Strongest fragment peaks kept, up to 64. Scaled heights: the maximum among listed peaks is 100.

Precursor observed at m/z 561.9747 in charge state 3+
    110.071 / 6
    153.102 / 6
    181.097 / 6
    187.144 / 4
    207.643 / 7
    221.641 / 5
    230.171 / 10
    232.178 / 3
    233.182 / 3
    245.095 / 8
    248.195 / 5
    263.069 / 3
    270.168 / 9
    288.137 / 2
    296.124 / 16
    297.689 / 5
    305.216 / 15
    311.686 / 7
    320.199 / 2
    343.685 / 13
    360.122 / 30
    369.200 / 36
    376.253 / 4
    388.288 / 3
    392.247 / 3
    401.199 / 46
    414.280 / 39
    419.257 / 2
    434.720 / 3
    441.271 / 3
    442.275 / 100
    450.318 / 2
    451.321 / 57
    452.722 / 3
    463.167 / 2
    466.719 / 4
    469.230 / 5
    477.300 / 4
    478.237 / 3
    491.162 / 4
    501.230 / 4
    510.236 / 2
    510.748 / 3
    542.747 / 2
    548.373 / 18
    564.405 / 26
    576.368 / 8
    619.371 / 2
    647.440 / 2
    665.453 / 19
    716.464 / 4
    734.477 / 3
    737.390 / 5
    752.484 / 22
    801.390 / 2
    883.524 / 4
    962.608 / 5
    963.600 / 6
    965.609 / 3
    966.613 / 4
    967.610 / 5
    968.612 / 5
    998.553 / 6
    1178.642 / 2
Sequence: (tmtpro)-HPM(ox)DMSTIK(tmtpro)
ID confidence: near certain
Other contenders: none in contention
Modifications: a TMTpro tag on the N-terminus, oxidation on M3 and a TMTpro tag on K9; Elemental formula: C60[13C]14H124N14[15N]4O21S2; Calculated mass: 1682.8981 Da; Organism: Homo sapiens; Observed mass: 1682.902 Da; Residues the ladder does not order: none
Annotated peaks:
442.275 b1
451.321 y1
401.199 b4^2
414.280 a1
360.122 internal PM(ox)D
564.405 y2
752.484 y4
665.453 y3
305.216 whole tag
343.685 b3^2
270.168 b2^2
245.095 internal PM(ox)
110.071 immonium H
998.553 y6
221.641 b1^2
737.390 b4-CH4SO
883.524 y5
466.719 b5^2
501.230 b6-H2O^2
491.162 internal PM(ox)DM
263.069 internal M(ox)D
734.477 y4-H2O
510.236 b6^2
1178.642 y8-CH4SO
801.390 b4
647.440 y3-H2O

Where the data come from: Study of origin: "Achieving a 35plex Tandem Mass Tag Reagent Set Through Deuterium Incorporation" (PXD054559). Biological source: Homo sapiens. Sample details: material: cells. The sample was digested using trypsin. Ions fragmented via HCD.